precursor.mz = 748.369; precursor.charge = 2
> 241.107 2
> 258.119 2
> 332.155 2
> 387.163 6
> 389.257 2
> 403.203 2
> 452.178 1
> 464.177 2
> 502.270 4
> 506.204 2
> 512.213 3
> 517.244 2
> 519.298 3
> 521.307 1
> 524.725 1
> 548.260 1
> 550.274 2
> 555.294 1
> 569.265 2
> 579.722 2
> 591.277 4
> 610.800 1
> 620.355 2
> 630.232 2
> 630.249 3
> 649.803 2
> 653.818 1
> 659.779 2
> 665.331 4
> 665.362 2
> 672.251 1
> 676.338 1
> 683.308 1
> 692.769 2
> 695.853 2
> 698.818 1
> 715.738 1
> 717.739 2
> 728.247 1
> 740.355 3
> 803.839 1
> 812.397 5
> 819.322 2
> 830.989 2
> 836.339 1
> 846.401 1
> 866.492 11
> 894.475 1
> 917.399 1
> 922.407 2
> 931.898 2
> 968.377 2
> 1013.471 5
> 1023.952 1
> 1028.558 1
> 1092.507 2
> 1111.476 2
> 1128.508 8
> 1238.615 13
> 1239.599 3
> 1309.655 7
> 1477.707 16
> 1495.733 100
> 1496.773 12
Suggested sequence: WAEGGEPHIMAVAK [tentative, 60%]
Peak annotations:
ion	m/z
p	1495.733
y12	1238.615
y8	866.492
y13	1309.655
b3	387.163
y5-NH3	502.270
b6	630.249
y5	519.298
b2	258.119
y11++	555.294
y12-H2O++	610.800

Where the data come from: The sample derives from Caulobacter vibrioides NA1000. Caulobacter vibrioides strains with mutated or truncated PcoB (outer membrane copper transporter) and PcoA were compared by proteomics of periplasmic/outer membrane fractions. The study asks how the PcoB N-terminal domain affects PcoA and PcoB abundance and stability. Sample details: strain: NA1000; medium: PYE. Protease: trypsin. Acquired on timsTOF Pro.